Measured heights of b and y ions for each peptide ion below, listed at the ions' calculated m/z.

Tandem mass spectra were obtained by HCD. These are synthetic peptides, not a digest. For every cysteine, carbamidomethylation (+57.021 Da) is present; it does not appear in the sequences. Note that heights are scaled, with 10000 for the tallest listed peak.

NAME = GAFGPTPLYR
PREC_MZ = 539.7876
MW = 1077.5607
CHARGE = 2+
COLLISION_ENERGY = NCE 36
m/z (Th)     Height       assignment
129.066      500          b2
175.119      1500         y1
276.134      900          b3
325.187      200          y5++
333.156      600          b4
338.182      800          y2
373.713      900          y6++
451.266      600          y3
548.319      10000        y4
649.367      1801         y5
741.393      200          b8
746.420      7500         y6
803.441      9399         y7
950.509      1000         y8

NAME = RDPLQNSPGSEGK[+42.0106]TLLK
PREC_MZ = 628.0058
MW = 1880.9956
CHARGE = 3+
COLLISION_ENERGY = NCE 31
m/z (Th)     Height       assignment
147.113      1700         y1
241.640      400          b4++
260.197      700          y2
272.135      1400         b2
305.669      1400         b5++
362.690      1600         b6++
369.188      1100         b3
373.281      500          y3
406.206      2800         b7++
459.269      100          y8++
474.329      900          y4
482.272      5298         b4
536.306      8999         y10++
579.822      600          y11++
610.331      6899         b5
644.434      400          y5
701.456      3799         y6
724.374      4700         b6
811.406      5498         b7
830.498      1700         y7
917.530      2000         y8
965.480      400          b9
974.552      3999         y9
1071.604     10000        y10
1158.636     700          y11
1272.679     400          y12

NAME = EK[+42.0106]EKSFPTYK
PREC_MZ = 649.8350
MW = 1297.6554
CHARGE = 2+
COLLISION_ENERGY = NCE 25
m/z (Th)     Height       assignment
147.113      6299         y1
300.155      5601         b2
310.176      6499         y2
429.198      3000         b3
495.251      1400         b8++
500.261      500          y8++
508.277      8999         y4
557.293      400          b4
576.782      1600         b9++
585.314      6602         y9++
644.325      1899         b5
655.345      3101         y5
742.377      6602         y6
791.393      3799         b6
870.472      6299         y7
989.494      3601         b8
999.515      10000        y8
1152.557     2800         b9

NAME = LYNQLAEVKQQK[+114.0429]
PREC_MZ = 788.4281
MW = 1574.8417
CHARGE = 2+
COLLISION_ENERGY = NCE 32
m/z (Th)     Height       assignment
261.156      3501         y1
277.155      3799         b2
389.214      1899         y2
391.198      2400         b3
517.273      1899         y3
519.256      3000         b4
632.340      1200         b5
645.368      7002         y4
744.436      4399         y5
832.420      600          b7
873.479      3899         y6
931.488      300          b8
944.516      10000        y7
1057.600     4600         y8
1185.659     1000         y9
1299.702     1400         y10
1315.700     700          b11

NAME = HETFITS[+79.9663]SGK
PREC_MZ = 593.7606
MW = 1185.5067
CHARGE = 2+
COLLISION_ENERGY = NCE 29
m/z (Th)     Height       assignment
147.113      3899         y1
204.134      1300         y2
267.109      10000        b2
365.182      600          b6++
368.156      1200         b3
458.165      400          y4
515.225      1500         b4
559.212      1100         y5
628.309      3000         b5
729.357      2200         b6
819.365      700          y7
920.412      2700         y8
1049.455     600          y9

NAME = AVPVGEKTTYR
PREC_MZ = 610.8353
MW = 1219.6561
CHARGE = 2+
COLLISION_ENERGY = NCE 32
m/z (Th)     Height       assignment
171.113      300          b2
175.119      200          y1
268.166      100          b3
427.722      600          y7++
477.256      800          y8++
525.783      10000        y9++
540.278      400          y4
575.317      200          y10++
668.373      500          y5
797.415      200          y6
854.437      2400         y7
953.505      600          y8
1050.558     1600         y9

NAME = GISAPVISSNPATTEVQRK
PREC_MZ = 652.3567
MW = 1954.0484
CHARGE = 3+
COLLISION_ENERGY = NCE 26
m/z (Th)     Height       assignment
171.113      700          b2
258.145      600          b3
329.182      400          b4
515.288      100          y9++
615.826      300          y11++
659.341      1000         y12++
715.884      1801         y13++
765.418      600          y14++
813.944      10000        y15++
849.463      500          y16++
861.479      100          y7
892.979      2300         y17++
1029.569     500          y9
1317.676     200          y12

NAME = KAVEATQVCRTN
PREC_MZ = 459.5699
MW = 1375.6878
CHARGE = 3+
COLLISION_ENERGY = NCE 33
m/z (Th)     Height       assignment
133.061      2600         y1
200.139      500          b2
234.108      500          y2
275.624      700          y4++
299.208      900          b3
300.671      500          b6++
325.158      400          y5++
390.210      1400         y3
428.250      2000         b4
499.287      3601         b5
550.240      10000        y4
600.335      1700         b6
649.309      7402         y5
728.394      2100         b7
777.367      1300         y6

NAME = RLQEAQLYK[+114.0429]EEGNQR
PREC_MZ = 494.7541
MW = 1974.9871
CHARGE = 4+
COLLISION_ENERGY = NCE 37
m/z (Th)     Height       assignment
175.119      1200         y1
199.629      300          b3++
264.150      600          b4++
270.192      2400         b2
299.669      500          b5++
303.178      1000         y2
398.251      4800         b3
417.220      800          y3
474.242      4800         y4
487.736      1300         y7++
527.294      10000        b4
569.268      1300         y8++
598.331      3999         b5
603.284      4600         y5
726.389      3201         b6
732.327      7700         y6
839.473      400          b7
974.465      2800         y7
1002.537     200          b8
1137.528     1100         y8

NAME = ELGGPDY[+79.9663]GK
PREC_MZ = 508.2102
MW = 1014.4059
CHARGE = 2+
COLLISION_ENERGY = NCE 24
m/z (Th)     Height       assignment
147.113      100          y1
204.134      1200         y2
243.134      1899         b2
300.155      200          b3
330.125      7402         y5++
357.177      100          b4
358.636      3201         y6++
387.147      7798         y7++
443.689      1000         y8++
447.164      1600         y3
562.191      1100         y4
659.244      6699         y5
716.265      2500         y6
773.287      10000        y7
886.371      100          y8

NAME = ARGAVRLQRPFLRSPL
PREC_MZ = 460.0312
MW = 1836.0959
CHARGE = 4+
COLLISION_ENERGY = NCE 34
m/z (Th)     Height       assignment
132.102      4285         y1
229.155      5713         y2
306.190      2856         b6++
336.877      4285         b9+++
356.204      4285         b4
415.250      2856         y7++
426.762      2856         b8++
455.272      2856         b5
455.946      2856         b12+++
472.288      4285         y4
493.301      2856         y8++
537.326      10000        y14+++
557.330      4285         y9++
585.372      4285         y5
613.872      5713         y10++
683.415      4285         b12++
732.440      1428         y6
829.493      2856         y7

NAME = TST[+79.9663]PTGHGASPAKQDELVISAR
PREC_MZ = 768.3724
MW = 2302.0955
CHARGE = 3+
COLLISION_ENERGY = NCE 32
m/z (Th)     Height       assignment
175.119      1500         y1
189.087      1801         b2
246.156      400          y2
333.188      2400         y3
370.101      1801         b3
446.272      4500         y4
515.780      500          y9++
545.341      4700         y5
579.828      3301         y10++
658.425      3701         y6
663.872      3799         y12++
701.312      700          b14++
707.388      2000         y13++
742.907      700          y14++
771.418      4500         y15++
787.467      4900         y7
839.947      3301         y16++
868.458      3101         y17++
879.888      500          b17++
890.340      600          b9
902.494      9502         y8
918.982      2100         y18++
967.508      10000        y19++
977.372      800          b10
1029.481     700          b20++
1030.553     8501         y9
1145.462     1100         b12
1158.648     1100         y10
1273.557     700          b13
1326.738     1600         y12

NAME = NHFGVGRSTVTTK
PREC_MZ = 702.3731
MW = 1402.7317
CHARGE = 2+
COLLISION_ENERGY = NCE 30
m/z (Th)     Height       assignment
147.113      1500         y1
248.160      1600         y2
252.109      10000        b2
349.208      1500         y3
399.178      2600         b3
448.277      200          y4
456.199      300          b4
528.273      300          b10++
555.267      700          b5
576.822      200          y11++
578.797      1400         b11++
629.320      1000         b12++
636.356      300          y6
645.352      3201         y12++
849.479      1300         y8
948.547      600          y9
1005.569     5200         y10
1055.538     1899         b10
1152.637     6802         y11
1156.586     1000         b11